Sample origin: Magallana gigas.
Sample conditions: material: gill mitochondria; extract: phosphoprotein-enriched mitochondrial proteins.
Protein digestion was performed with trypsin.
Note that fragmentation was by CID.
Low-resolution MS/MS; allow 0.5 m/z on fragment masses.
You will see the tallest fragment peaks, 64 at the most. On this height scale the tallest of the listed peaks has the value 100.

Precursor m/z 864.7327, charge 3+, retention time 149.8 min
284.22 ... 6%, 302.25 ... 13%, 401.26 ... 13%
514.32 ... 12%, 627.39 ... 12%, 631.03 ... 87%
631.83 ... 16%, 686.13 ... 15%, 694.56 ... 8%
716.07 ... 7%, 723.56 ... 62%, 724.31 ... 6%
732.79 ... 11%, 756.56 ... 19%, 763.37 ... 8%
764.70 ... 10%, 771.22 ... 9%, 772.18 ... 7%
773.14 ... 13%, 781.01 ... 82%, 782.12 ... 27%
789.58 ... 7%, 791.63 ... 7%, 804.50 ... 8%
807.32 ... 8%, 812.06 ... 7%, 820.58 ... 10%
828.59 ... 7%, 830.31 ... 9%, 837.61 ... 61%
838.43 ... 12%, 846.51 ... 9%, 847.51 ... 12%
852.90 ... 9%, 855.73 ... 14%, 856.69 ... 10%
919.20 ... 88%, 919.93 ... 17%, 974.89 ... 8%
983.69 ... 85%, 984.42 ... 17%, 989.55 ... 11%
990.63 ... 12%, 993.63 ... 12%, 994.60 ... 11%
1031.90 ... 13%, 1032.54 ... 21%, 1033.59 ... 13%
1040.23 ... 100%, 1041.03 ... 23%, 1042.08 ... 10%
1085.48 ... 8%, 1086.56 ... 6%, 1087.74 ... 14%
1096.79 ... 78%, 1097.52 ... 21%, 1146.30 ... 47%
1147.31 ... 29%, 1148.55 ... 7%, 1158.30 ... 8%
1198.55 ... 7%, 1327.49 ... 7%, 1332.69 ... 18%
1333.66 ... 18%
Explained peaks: 631.03 is y11(2+), 723.56 is y13(2+) +GQ, 781.01 is y14(2+) +D, 837.61 is y15(2+) +L, 919.20 is y16(2+) +Y, 983.69 is y17(2+) +E, 1040.23 is y18(2+) +L, 1146.30 is y20(2+) +VI, 764.70 is y20(3+), 302.25 is b2 +DW, 514.32 is b4 +VI, 627.39 is b5 +L, 756.56 is b6 +E, 1032.54 is b8 +YL, 1332.69 is b11 +DGQ, 828.59 is y15-18(2+), 284.22 is b2-18, 401.26 is y3 or b3, 1087.74 is b19-18(2+) or y19-18(2+), 1096.79 is y19(2+) or b19(2+), 1033.59 is b8 iso1, 1333.66 is b11 iso1
Best match: DWVILEYLDGQPYGSHC(pam)GSEPR
Chance of being right: 65%
Alternatives: something unlisted (35%)